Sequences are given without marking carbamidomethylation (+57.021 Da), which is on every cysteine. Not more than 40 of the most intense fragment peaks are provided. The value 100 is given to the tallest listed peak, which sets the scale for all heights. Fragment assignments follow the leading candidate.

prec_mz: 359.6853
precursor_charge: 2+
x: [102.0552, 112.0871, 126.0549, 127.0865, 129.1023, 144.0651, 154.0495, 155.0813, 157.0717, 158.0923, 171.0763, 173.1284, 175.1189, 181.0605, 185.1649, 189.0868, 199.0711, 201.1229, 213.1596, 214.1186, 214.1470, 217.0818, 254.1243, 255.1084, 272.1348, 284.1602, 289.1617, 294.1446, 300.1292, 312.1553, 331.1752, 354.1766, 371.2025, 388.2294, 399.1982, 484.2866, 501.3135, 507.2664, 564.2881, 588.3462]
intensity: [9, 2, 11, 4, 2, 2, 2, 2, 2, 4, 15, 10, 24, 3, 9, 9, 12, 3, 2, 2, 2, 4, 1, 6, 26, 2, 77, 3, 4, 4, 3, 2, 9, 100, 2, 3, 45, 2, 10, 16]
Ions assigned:
175.1189: y1 +R
289.1617: y2 +N
507.2664: y4 +FA
564.2881: y5 +G
331.1752: y6 2+ +P
155.0813: b2 +GP
158.0923: y1-NH3
272.1348: y2-NH3
127.0865: a2
112.0871: immonium R-NH3
What it could be:
1. GPGFANR 98%
Modifications: none; Elemental formula: C31H47N11O9; Calculated monoisotopic mass: 717.3558 Da; Backbone bonds with an ion: 5 of 6; Precursor neutral mass: 717.356 Da

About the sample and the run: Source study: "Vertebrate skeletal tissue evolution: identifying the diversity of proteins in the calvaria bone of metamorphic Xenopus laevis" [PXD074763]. Sample origin: Xenopus laevis. Sample conditions: material: calvaria bone (frontoparietal); time: stage NF60 (metamorphic tadpole). Enzyme: trypsin. Note that the instrument was Q Exactive HF-X. Charge deconvolution was applied to those fragments whose charge was readable.